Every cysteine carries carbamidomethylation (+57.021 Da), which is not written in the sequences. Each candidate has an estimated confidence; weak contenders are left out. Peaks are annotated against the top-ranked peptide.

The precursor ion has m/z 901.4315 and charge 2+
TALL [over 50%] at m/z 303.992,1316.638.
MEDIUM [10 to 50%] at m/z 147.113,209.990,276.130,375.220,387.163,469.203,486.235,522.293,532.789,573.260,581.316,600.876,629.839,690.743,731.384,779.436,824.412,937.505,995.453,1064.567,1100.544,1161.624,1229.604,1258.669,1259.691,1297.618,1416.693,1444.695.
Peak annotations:
y1	147.113
y3	375.220
y4	522.293
y7	824.412
y8	937.505
y9	1100.544
y10	1229.604
y11	1316.638
b4	387.163
b5	486.235
b6	573.260
b5-NH3	469.203
Best candidate: SGNQVSEYISNTFLDK
Reliability: 99%
Mods: none | Theoretical neutral mass: 1800.8530 Da | Precursor error: -2.5 ppm | Explained intensity: 43% | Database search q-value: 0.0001 | Precursor neutral mass: 1800.848 Da | Residues whose order the peaks leave open: S1-Q4, S10-T12, L14-D15
Probable co-eluting peptide: VREAFQPQEPDFPPPPPDLEQLR/3 at m/z 901.46, with b6 731.384, y10 1161.624, b11 1297.618, b12 1444.695

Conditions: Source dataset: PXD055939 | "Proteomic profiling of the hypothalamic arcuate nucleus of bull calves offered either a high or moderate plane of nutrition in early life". This one is from Bos taurus. Experimental condition: material: hypothalamic arcuate nucleus. The digesting enzyme was trypsin. For these measurements the instrument was Q Exactive HF and fragmentation was done by HCD.